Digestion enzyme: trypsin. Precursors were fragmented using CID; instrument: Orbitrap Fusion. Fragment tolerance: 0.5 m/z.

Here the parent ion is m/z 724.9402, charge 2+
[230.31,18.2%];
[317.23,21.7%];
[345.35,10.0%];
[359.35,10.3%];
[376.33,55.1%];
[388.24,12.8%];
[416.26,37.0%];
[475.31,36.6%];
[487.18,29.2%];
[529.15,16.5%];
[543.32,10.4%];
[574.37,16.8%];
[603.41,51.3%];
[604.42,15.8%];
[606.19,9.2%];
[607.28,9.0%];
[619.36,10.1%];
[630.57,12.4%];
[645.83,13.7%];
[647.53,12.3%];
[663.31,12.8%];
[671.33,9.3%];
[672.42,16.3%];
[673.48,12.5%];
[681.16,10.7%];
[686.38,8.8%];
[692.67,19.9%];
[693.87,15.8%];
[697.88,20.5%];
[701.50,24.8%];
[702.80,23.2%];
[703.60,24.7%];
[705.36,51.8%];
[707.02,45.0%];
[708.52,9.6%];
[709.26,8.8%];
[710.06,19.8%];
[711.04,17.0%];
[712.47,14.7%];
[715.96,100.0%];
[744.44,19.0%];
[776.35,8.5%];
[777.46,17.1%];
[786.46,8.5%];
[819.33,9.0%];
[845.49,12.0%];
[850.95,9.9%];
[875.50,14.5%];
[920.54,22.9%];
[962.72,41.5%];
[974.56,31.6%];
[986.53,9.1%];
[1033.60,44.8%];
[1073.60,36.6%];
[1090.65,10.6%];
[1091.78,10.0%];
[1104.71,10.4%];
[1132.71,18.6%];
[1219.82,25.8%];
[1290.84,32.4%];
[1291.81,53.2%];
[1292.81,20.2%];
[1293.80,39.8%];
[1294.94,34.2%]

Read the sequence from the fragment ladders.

The precursor ion (m/z 724.9402, charge 2+) has a neutral mass of 1447.866 Da.

In the y series, reading runs from the C-terminus and begins at water plus a proton (19.018):
y1 376.33: +357.31 = K(+229.16)
y2 475.31: +98.98 = V
y3 604.42: +129.11 = E
y4 705.36: +100.94 = T
y? 875.50: +170.14 = possibly A + V, or G + L/I (order not shown)
y? 962.72: +87.22 = S
y? 1033.60: +70.88 = A
y? 1132.71: +99.11 = V
Beyond the last y ion, up to the whole peptide (MH+): 316.16 = S with the terminal +229.16

Starting from a proton (1.007), the b series reads from the N-terminus:
b1 317.23: +316.22 = S with the terminal +229.16
b2 416.26: +99.03 = V
b3 487.18: +70.92 = A
b4 574.37: +87.19 = S
b? 744.44: +170.07 = possibly A + V, or G + L/I (order not shown)
b? 845.49: +101.05 = T
b? 974.56: +129.07 = E
b? 1073.60: +99.04 = V
(MH+ - H2O) less the final b ion: 357.26 = K(+229.16)

That gives (tmt)-SVAS{170.07}TEVK(tmt); these steps do not settle the rest.

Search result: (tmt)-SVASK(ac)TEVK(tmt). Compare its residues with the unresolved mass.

The gap of 170.07 is K(ac), calculated 170.106.
Total: 1447.865 Da calculated, 1447.866 Da from the precursor.

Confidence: confident
Explained peaks:
- 715.96: p-H2O(2+)
- 376.33: y1
- 705.36: y4
- 1033.60: y7
- 962.72: y6
- 416.26: b2
- 475.31: y2
- 1073.60: b8
- 974.56: b7
- 487.18: b3
- 317.23: b1
- 744.44: b5
- 1132.71: y8
- 574.37: b4
- 604.42: y3
- 875.50: y5
- 388.24: a2
- 845.49: b6